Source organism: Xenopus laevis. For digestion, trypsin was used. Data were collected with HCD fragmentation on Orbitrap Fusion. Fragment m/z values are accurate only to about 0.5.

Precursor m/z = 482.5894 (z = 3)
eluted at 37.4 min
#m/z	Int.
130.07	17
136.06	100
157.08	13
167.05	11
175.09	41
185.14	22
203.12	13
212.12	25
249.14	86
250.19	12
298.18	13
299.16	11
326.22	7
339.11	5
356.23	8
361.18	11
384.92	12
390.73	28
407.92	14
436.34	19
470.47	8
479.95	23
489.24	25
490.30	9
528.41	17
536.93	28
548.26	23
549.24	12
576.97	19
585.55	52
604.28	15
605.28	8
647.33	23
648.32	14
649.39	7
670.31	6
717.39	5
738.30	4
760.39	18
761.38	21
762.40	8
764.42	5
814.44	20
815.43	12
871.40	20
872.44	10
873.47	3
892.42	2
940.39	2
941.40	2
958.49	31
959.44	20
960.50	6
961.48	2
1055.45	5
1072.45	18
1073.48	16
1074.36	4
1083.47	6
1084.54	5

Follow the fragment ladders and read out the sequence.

Converting the precursor at m/z 482.5894 (3+) to neutral mass gives 1444.746 Da.

y ladder (C-terminus first), start = water + proton (19.018):
y1 175.09: +156.07 = R
y2 361.18: +186.09 = W
y3 489.24: +128.06 = K/Q
y4 604.28: +115.04 = D
y5 717.39: +113.11 = L/I
y6 814.44: +97.05 = P
y7 871.40: +56.96 = G
y8 958.49: +87.09 = S
y9 1072.45: +113.96 = N
From the end of the y ladder to the whole peptide (MH+): 373.30 = a gap, left open

These singly charged ions give only part of the sequence: [gap 373.30]NSGPLD(K/Q)WR. Each L may be isoleucine.

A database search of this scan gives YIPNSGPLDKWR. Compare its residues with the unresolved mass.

373.30: YIP, 373.200 by calculation
The peptide's calculated mass is 1444.746 Da.

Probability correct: 99%
Explained peaks: imm. Y at 136.06, y1-18 at 157.08, y1 at 175.09, a2 at 249.14, y2 at 361.18, y10^3 at 390.73, y6^2 at 407.92, y7^2 at 436.34, y8^2 at 479.95, y3 at 489.24, y3 M+1 at 490.30, y9^2 at 536.93, y10^2 at 585.55, y4 at 604.28, y5 at 717.39, y6 at 814.44, y6 M+1 at 815.43, y7 at 871.40, y7 M+1 at 872.44, y8 at 958.49, y8 M+1 at 959.44, y9-17 at 1055.45, y9 at 1072.45, y9 M+1 at 1073.48